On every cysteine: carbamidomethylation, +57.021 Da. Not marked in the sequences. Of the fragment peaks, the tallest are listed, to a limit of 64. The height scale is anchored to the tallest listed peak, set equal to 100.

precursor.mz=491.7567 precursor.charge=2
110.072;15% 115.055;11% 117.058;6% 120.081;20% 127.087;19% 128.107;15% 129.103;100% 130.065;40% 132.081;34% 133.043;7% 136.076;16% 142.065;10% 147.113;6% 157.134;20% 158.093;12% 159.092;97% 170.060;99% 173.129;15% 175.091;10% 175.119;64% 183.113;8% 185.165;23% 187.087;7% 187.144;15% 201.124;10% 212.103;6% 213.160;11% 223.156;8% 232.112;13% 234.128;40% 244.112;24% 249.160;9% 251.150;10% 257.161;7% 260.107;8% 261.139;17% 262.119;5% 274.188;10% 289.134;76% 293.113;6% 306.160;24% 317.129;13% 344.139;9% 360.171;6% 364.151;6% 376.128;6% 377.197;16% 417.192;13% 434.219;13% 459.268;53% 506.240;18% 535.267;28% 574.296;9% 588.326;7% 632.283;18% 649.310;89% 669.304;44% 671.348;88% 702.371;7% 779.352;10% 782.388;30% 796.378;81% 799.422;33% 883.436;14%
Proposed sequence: VTIYEAMR, 0.99
Chemical formula: C43H71N11O13S; Error: +3.6 ppm; Matched intensity: 23%; Cleavages seen: 7 of 7; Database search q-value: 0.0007; Organism: Mus musculus; Neutral mass: 981.499 Da; Order taken from the database: none
Fragment ions:
* 175.12 = y1
* 306.16 = y2
* 377.20 = y3
* 506.24 = y4
* 669.30 = y5
* 782.39 = y6
* 883.44 = y7
* 201.12 = b2
* 158.09 = y1-NH3
* 289.13 = y2-NH3
* 360.17 = y3-NH3
* 183.11 = b2-H2O
* 173.13 = a2
* 364.15 = internal YEA
* 136.08 = immonium Y
Probably mixed in: WFNTCVR, charge 2, m/z 491.73; its peaks: y2 274.19, y3 434.22, y4 535.27, y5 649.31, y6 796.38

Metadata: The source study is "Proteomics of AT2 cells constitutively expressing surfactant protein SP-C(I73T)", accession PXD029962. organism=Mus musculus. Proteomic comparison of isolated lung alveolar type 2 cells from postnatal day 21 mice. Mice carry the surfactant protein C I73T knock-in mutation, with or without AT2-specific Emc3 deletion, and are compared with controls. The aim is to see how Emc3 loss changes the proteome altered by the mutation. Experimental condition: strain: C57BL/6J; material: isolated lung alveolar type 2 cells; genotype: wild type (WT/CreERT). Proteins were proteolysed with trypsin. The peptide ions were fragmented by HCD; the mass spectrometer was Q Exactive HF.